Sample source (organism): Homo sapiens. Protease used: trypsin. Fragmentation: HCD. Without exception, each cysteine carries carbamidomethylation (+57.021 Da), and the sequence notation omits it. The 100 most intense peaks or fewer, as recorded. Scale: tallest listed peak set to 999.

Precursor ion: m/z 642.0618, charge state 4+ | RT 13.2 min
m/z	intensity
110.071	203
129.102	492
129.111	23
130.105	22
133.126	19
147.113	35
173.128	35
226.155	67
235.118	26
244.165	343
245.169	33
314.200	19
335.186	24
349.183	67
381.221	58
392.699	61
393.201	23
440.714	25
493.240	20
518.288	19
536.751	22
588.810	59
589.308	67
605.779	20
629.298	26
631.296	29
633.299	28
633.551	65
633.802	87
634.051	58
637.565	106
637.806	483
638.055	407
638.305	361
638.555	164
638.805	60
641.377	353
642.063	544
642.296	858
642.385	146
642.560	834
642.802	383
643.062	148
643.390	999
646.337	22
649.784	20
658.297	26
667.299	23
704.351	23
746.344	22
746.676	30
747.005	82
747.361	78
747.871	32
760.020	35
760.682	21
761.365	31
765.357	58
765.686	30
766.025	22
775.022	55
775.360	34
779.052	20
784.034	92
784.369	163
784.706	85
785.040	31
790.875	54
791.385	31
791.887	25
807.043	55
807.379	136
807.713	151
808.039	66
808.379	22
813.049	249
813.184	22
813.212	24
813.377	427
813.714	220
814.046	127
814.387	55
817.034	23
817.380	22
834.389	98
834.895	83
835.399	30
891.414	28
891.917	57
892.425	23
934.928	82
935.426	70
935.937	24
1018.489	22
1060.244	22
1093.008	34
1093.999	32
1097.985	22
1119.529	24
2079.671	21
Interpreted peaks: 147.113: y1; 244.165: y2; 381.221: y3; 518.288: y4; 646.337: y5; 761.365: y6; 1018.489: y8; 1119.529: y9; 747.361: y13 2+; 790.875: y14 2+; 834.389: y15 2+; 891.414: y16 2+; 934.928: y17 2+; 746.344: y21 3+; 784.034: y22 3+; 813.049: y23 3+; 349.183: b7 2+; 392.699: b8 2+; 493.240: b10 2+; 536.751: b11 2+; 667.299: b14 2+; 1093.008: b21 2+; 807.043: b23 3+; 129.102: y1-H2O; 226.155: y2-H2O; 440.714: b9-H2O 2+; 658.297: b14-H2O 2+; 765.357: b16-H2O 2+; 637.565: p-H2O 4+; 637.806: p-NH3 4+; 642.063: p 4+; 235.118: int(HP); 110.071: immonium H; 130.105: y1-H2O 13C; 245.169: y2 13C; 393.201: b8 2+ 13C; 638.055: p-NH3 4+ 13C; 638.305: p-NH3 4+ 13C2; 638.555: p-NH3 4+ 13C3; 746.676: y21 3+ 13C; 784.369: y22 3+ 13C; 784.706: y22 3+ 13C2; 785.040: y22 3+ 13C3; 807.379: b23 3+ 13C; 807.713: b23 3+ 13C2; 813.377: y23 3+ 13C; 813.714: y23 3+ 13C2; 814.046: y23 3+ 13C3; 834.895: y15 2+ 13C; 835.399: y15 2+ 13C2; 891.917: y16 2+ 13C; 892.425: y16 2+ 13C2; 935.426: y17 2+ 13C
Proposed sequence: KSLGSSHSNSSSSSLTEKDQHHPK
Confidence: 99%
Elemental formula: C104H169N35O41
Calculated monoisotopic mass: 2564.2215 Da
Precursor mass error: -1.3 ppm
Share of listed intensity explained: 55%
Bond coverage: 17 of 23